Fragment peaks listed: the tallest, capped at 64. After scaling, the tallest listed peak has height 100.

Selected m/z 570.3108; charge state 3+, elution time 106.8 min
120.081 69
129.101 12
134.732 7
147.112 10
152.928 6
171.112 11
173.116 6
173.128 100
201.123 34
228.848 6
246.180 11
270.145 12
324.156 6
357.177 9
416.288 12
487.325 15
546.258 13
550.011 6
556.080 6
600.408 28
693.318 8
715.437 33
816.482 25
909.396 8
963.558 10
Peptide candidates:
1) TVPTAFEFTDIAGIVK (0.99)
Error: +1.3 ppm; Share of listed intensity explained: 87%; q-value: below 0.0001; Protein: Ribosome-binding ATPase YchF (ychF, P37518); Position in protein: 63-78; Precursor neutral mass: 1707.911 Da; Residues the ladder does not order: T1-V2, P3-E7, G13-I14
Peak annotations:
120.081 69 imm(F)
129.101 12 y(1)-H2O
134.732 7 ?
147.112 10 y(1)
152.928 6 ?
171.112 11 int(GI)
173.116 6 ?
173.128 100 a(2)
201.123 34 b(2)
228.848 6 ?
246.180 11 y(2)
270.145 12 int(PTA)
324.156 6 ?
357.177 9 int(DIAG)
416.288 12 y(4)
487.325 15 y(5)
546.258 13 int(PTAFE)
550.011 6 ?
556.080 6 ?
600.408 28 y(6)
693.318 8 ?
715.437 33 y(7)
816.482 25 y(8)
909.396 8 ?
963.558 10 y(9)

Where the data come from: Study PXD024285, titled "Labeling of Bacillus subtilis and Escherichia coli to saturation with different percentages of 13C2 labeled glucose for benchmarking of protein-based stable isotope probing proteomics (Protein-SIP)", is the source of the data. The study's record names Escherichia coli and Bacillus subtilis subsp. subtilis 6051-HGW. Cell pellets lysed in SDS/DTT buffer at 95 °C, FASP tryptic digestion; 400-800 ng peptides on C18 precolumn and 50 cm PepMap C18 column, 140 min gradient, Q Exactive Plus, MS1 resolution 70,000, data-dependent MS/MS. Sample details: strain: ATCC 6051; material: cells; medium: Bacillus minimal medium with glucose; treatment: glucose-2-13C labeling; dose: 0% 13C2 glucose (natural abundance). Protease for the digest: trypsin. How were the spectra acquired? On Q Exactive Plus, using HCD.